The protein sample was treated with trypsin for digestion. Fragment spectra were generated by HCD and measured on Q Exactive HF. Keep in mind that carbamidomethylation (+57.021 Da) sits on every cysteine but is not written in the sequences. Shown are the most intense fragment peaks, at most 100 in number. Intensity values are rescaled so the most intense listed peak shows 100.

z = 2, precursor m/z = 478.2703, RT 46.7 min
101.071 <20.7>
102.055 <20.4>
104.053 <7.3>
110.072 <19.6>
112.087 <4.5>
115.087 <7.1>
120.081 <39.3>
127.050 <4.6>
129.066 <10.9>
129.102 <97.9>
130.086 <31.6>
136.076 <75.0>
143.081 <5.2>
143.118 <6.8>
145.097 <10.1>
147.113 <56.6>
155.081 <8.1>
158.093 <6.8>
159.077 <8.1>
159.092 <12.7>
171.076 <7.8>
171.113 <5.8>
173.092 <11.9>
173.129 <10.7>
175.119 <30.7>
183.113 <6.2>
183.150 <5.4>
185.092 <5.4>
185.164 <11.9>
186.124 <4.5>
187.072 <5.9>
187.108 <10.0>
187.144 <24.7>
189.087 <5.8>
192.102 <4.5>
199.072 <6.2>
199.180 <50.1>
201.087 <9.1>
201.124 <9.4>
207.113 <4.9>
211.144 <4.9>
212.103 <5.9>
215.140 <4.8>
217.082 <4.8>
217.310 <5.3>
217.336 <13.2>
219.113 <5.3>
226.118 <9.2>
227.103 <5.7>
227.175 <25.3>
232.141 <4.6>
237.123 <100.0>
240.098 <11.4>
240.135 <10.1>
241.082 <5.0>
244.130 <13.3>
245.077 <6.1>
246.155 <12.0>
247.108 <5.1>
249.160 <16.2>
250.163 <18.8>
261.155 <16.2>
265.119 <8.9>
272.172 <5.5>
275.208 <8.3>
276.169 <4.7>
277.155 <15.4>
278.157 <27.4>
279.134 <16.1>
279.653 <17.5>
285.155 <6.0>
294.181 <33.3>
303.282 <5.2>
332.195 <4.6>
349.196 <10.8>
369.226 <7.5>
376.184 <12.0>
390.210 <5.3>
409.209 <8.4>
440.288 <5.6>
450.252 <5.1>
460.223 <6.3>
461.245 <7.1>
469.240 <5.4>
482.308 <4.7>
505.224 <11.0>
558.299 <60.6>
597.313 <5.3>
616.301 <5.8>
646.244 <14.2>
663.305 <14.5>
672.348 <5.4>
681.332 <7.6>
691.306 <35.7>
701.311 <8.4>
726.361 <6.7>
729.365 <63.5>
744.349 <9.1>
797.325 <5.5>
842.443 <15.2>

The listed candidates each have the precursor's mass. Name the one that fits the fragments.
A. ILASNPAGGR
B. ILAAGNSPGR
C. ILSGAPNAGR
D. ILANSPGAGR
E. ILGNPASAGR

It's E: ILGNPASAGR. Match counts for b and y ions: 5 for A, 5 for B, 5 for C, 5 for D and 10 for E.

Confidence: 99%
Interpreted peaks: immonium R-NH3 at 112.087; y1-NH3 at 158.093; y1 at 175.119; a2 at 199.180; b2 at 227.175; y2 at 232.141; y6(2+) at 279.653; y4 at 390.210; y5 at 461.245; y6 at 558.299; y7 at 672.348; y8 at 729.365; y9 at 842.443